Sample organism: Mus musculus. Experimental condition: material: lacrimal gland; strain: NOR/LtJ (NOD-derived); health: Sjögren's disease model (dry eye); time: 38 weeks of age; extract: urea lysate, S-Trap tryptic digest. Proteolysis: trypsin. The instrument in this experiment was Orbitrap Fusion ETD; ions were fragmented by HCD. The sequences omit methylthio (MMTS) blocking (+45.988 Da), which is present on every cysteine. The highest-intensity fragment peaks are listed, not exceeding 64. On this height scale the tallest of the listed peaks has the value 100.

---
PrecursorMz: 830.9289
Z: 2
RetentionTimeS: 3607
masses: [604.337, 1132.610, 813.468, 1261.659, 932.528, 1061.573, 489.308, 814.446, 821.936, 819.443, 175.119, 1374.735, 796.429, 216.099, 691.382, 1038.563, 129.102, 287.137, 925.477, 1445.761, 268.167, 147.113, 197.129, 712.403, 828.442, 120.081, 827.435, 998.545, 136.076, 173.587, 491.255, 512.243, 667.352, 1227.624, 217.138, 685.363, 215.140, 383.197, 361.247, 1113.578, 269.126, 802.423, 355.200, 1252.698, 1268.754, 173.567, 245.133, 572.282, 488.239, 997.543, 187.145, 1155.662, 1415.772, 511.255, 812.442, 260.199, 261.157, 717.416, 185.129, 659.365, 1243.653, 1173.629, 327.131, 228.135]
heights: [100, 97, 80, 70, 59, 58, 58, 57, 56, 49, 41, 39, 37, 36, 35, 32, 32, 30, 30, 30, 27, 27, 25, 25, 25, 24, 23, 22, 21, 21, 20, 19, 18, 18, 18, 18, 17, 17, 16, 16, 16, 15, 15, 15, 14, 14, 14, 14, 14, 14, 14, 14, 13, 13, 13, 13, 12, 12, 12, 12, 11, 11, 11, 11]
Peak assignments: y1 at 175.12, b2 at 216.10, b3-18 at 269.13, b3 at 287.14, b4-17 at 383.20, y4 at 491.26, b5-18 at 511.26, b5-17 at 512.24, y6 at 691.38, y7-17 at 802.42, y7 at 819.44, prec-18^2 at 821.94, y8 at 932.53, y9 at 1061.57, y10 at 1132.61, y11-18 at 1243.65, y11 at 1261.66, y12 at 1374.74, y13 at 1445.76
Shortlist:
1. QSALEAELQTVQTSR (0.99)
Theoretical neutral mass: 1659.8428 Da
Precursor error: +0.3 ppm
Share of listed intensity explained: 40%
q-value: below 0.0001
From protein: Utrophin (Utrn, E9Q6R7)
Observed mass: 1659.843 Da